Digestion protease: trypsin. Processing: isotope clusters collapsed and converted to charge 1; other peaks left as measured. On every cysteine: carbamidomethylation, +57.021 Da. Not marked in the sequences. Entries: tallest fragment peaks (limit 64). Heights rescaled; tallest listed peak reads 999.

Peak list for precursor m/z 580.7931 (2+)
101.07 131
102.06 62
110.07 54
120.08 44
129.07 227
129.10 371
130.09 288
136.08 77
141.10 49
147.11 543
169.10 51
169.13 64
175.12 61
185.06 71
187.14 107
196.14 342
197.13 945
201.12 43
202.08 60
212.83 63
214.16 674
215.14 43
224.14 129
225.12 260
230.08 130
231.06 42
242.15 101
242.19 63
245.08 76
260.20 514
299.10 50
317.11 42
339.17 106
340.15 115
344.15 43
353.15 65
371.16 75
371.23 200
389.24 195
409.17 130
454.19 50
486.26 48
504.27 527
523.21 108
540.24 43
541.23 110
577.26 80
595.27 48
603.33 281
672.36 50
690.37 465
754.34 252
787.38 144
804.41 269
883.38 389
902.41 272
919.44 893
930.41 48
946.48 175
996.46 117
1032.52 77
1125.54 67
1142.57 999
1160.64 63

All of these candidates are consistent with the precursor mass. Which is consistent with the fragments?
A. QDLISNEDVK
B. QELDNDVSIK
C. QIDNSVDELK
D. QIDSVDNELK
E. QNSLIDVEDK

C = QIDNSVDELK.

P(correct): 99%
Peak annotations: a1 101.07, Imm-E 102.06, y1-H2O 129.10, y1-NH3 130.09, y1 147.11, NS internal 202.08, a2 214.16, b2-H2O 224.14, b2-NH3 225.12, DN internal 230.08, b2 242.15, y2-H2O 242.19, DE internal 245.08, y2 260.20, DNS-H2O internal 299.10, DNS internal 317.11, b3-H2O 339.17, b3-NH3 340.15, VDE internal 344.15, y3-H2O 371.23, y3 389.24, b4-NH3 454.19, y4-H2O 486.26, y4 504.27, b5-H2O 540.24, b5-NH3 541.23, y5 603.33, y6-H2O 672.36, y6 690.37, b7-H2O 754.34, y7-NH3 787.38, y7 804.41, b8-H2O 883.38, y8-NH3 902.41, y8 919.44, b9-H2O 996.46, y9 1032.52